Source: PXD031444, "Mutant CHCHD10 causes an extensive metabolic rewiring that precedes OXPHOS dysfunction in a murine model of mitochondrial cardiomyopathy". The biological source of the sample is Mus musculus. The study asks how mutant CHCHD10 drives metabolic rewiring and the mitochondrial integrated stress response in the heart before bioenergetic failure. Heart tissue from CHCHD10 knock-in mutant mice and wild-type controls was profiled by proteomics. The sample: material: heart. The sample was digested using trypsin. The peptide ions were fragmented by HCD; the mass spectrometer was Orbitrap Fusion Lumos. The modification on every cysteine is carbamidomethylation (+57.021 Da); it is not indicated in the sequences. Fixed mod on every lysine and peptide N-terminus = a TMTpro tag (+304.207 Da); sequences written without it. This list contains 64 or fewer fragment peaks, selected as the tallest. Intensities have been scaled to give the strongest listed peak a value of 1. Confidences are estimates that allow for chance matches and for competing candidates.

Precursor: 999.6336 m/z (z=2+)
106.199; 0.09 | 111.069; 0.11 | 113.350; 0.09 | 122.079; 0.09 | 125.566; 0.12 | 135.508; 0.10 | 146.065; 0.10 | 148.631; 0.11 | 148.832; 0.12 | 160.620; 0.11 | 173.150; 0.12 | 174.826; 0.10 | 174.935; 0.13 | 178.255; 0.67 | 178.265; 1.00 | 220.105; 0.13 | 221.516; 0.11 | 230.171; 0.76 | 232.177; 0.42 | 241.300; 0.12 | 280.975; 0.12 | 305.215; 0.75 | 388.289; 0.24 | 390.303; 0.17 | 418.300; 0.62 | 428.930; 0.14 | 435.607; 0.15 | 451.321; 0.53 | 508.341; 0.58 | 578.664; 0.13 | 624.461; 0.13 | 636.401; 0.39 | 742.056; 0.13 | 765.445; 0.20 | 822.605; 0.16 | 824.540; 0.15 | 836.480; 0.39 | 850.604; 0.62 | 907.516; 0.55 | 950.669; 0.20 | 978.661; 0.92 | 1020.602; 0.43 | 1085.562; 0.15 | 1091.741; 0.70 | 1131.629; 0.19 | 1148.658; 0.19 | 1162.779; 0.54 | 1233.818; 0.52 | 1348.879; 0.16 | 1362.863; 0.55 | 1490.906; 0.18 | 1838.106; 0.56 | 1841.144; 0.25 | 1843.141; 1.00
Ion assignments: 305.215: tag ion; 390.303: a1; 418.300: b1; 451.321: y1; 508.341: y2; 636.401: y3; 765.445: y4; 822.605: a2; 836.480: y5; 850.604: b2; 907.516: y6; 950.669: a3; 978.661: b3; 1020.602: y7; 1091.741: b4; 1131.629: y8-NH3; 1148.658: y8; 1162.779: b5; 1233.818: b6; 1362.863: b7; 1490.906: b8
Likeliest peptide: LKQLAAEQGK, very high
Modifications: only the fixed ones
Calculated mass: 1997.2455 Da
Explained intensity: 54%
Backbone bonds with an ion: 9 of 9
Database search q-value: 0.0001
Precursor neutral mass: 1997.253 Da